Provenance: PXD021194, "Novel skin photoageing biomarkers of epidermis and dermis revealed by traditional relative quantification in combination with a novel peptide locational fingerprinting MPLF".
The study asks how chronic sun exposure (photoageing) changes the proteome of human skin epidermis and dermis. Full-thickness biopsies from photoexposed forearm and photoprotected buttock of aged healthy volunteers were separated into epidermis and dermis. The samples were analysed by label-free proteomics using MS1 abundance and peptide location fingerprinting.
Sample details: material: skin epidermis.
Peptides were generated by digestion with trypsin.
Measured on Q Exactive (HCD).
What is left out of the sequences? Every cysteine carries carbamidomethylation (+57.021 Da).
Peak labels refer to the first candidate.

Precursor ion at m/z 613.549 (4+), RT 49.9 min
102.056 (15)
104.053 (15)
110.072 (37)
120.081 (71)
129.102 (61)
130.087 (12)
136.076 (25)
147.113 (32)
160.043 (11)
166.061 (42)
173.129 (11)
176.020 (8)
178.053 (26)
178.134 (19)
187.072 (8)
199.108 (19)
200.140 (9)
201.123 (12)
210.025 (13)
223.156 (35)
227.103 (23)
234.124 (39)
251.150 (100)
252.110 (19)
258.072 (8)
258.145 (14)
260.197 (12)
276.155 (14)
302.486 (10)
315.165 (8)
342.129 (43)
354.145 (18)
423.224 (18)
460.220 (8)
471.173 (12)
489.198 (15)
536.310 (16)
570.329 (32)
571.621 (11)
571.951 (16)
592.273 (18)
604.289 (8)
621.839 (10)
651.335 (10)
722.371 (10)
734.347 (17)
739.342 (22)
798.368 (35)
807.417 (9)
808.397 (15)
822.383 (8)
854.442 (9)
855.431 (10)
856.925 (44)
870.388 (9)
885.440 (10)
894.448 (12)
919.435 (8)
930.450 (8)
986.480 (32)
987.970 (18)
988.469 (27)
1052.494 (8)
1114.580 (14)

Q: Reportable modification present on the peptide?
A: Modifications to report: none.

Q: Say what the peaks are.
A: 147.113 [y1], 276.155 [y2], 423.224 [y3], 536.310 [y4], 722.371 [y6], 885.440 [y7], 986.480 [y8], 1114.580 [y9], 621.839 [y10(2+)], 808.397 [y13(2+)], 856.925 [y14(2+)], 571.621 [y14(3+)], 930.450 [y15(2+)], 987.970 [y16(2+)], 1052.494 [y17(2+)], 734.347 [y18(3+)], 251.150 [b2], 592.273 [b5], 739.342 [b6], 129.102 [y1-18], 130.087 [y1-17], 258.145 [y2-18], 223.156 [a2], 187.072 [internal GE], 199.108 [internal PE-28], 227.103 [internal PE], 342.129 [internal PED], 471.173 [internal PEED], 489.198 [internal PEDF], 102.056 [immonium E], 110.072 [immonium H], 120.081 [immonium F], 136.076 [immonium Y], 571.951 [y14(3+) M+1], 988.469 [y16(2+) M+1]

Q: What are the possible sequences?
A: LHPEDFPEEDKKTYGEIFEK, 0.99

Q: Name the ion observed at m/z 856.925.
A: The annotation at m/z 856.925 is y14(2+), which stands for the last 14 residues (PEEDKKTYGEIFEK), charge 2+.